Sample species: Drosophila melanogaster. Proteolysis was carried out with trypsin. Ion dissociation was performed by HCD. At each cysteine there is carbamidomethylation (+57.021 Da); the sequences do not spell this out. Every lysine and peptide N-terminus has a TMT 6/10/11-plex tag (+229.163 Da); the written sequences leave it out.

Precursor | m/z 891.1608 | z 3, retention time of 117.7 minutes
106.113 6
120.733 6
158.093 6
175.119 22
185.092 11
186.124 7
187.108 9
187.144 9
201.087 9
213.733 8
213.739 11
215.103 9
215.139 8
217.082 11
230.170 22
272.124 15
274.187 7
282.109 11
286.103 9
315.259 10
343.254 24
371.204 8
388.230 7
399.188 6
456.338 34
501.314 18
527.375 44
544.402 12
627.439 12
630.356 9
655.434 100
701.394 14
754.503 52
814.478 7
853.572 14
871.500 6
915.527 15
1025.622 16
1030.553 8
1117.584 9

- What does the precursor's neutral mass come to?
  2670.461 Da, i.e. (m/z − 1.00728) × 3.

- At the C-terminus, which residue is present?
  R = arginine.

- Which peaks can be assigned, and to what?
  175.12	y1 +R
274.19	y2 +V
388.23	y3 +N
501.31	y4 +L
630.36	y5 +E
701.39	y6 +A
814.48	y7 +L
915.53	y8 +T
1030.55	y9 +D
1117.58	y10 +S
343.25	b1 +L
456.34	b2 +I
527.38	b3 +A
655.43	b4 +Q
754.50	b5 +V
853.57	b6 +V
1025.62	b8 +GD
158.09	y1-NH3
371.20	y3-NH3
315.26	a1
627.44	a4
187.11	internal DV-CO
187.14	internal TL-CO
201.09	internal AE
215.10	internal DV
215.14	internal TL
217.08	internal DT
272.12	internal VGD
230.17	whole tag

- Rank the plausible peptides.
  LIAQVVGDVDTTLSDTLAELNVR
Est. probability: 99%